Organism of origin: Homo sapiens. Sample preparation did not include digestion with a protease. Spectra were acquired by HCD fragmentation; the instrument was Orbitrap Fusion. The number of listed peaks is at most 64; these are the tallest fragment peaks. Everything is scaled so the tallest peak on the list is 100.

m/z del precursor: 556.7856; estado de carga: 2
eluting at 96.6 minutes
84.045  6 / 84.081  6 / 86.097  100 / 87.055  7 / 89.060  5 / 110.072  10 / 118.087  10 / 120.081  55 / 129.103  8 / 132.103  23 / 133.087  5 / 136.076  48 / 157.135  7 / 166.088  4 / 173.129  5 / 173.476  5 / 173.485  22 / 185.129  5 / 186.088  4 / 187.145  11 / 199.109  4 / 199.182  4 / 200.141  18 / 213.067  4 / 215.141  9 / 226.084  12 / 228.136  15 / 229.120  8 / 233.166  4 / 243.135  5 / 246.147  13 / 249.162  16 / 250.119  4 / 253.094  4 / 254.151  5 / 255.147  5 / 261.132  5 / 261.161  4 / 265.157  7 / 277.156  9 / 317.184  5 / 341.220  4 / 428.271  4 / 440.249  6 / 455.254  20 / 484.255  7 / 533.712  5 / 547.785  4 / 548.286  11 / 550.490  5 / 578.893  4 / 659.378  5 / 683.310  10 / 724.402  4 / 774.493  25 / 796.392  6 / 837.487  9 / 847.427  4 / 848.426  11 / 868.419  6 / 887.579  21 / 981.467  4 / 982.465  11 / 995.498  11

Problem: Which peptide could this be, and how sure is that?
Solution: YLENYLANL
Match confidence: almost certain, 98%

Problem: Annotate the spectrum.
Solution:
immonium L/I	86.097
immonium Y	136.076
y(1)	132.103
a(2)	249.162
y(2)-H2O	228.136
y(2)	246.147
b(5)	683.310
b(2)	277.156
y(2)-NH3	229.120
immonium N	87.055
b(6)	796.392
immonium E-H2O	84.045
y(3)	317.184
p-H2O 2+	547.785
b(8)	981.467

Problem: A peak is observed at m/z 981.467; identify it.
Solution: Peak m/z 981.467 -> b(8): the first 8 residues (YLENYLAN), charge 1+.